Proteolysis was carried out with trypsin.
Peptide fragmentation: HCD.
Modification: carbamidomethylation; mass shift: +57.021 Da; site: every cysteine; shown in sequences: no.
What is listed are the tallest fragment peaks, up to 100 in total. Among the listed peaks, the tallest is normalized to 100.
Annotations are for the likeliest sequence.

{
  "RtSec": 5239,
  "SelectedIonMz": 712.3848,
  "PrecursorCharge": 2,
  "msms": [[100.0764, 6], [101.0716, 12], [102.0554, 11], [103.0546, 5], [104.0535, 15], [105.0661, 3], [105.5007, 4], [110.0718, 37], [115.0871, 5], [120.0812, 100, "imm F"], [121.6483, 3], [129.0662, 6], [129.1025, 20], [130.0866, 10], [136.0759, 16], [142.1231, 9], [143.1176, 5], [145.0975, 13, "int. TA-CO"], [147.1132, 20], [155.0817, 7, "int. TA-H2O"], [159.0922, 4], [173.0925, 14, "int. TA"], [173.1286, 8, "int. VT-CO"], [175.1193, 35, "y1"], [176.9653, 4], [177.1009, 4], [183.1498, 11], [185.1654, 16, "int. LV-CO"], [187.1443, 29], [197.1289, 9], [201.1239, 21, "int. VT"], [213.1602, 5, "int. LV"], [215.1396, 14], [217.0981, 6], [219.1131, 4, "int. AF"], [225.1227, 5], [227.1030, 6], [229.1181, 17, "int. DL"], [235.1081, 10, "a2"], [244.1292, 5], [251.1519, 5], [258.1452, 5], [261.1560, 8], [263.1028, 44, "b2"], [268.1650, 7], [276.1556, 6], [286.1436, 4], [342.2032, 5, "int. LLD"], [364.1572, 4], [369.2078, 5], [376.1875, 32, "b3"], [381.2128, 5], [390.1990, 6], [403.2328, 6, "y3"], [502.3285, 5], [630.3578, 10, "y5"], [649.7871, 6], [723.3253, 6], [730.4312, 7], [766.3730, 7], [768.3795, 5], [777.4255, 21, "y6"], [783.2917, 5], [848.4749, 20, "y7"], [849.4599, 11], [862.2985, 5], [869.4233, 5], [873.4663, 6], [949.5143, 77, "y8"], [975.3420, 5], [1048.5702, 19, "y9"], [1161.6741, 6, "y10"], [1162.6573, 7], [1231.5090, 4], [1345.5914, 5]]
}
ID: FDLVTAFNLLDR
Confidence: near certain, 99%
PTMs: none
Formula: C66H102N16O19
Monoisotopic mass: 1422.7507 Da
Explained intensity: 53%
Bonds covered: 8 of 11
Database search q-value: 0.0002
Order not fixed by the main ion series: F1-D2, N8-L9, L10-D11